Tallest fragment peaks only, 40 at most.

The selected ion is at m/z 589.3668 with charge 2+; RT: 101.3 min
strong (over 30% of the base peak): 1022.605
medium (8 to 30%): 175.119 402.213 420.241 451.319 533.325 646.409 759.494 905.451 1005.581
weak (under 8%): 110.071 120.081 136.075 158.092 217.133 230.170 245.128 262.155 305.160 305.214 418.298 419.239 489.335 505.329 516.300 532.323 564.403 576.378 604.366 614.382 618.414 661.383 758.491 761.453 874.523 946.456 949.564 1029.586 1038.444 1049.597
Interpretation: [TMTpro]-DIILPFR [0.99]
PTMs: a TMTpro tag on the N-terminus
Monoisotopic mass: 1176.7191 Da
Error: -0.1 ppm
Cleavages seen: 5 of 6
Source protein: AP-2 complex subunit mu (Ap2m1, P84091)
Protein's organism: Mus musculus
Order taken from the database: P5-F6
Peak assignments:
* 759.494 = b4
* 646.409 = b3
* 533.325 = b2
* 420.241 = b1
* 402.213 = y3-NH3
* 175.119 = y1
* 758.491 = y6
* 120.081 = imm F
* 419.239 = y3
* 305.214 = intact tag
* 305.160 = y2-NH3
* 618.414 = a3
* 505.329 = a2
* 158.092 = y1-NH3
* 532.323 = y4

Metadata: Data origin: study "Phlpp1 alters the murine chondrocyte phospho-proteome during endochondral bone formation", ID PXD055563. Origin (species): Mus musculus. Sample conditions: material: chondrocytes; extract: total protein (unenriched); fraction: 01. enzyme=trypsin. Measured on Orbitrap Fusion Lumos.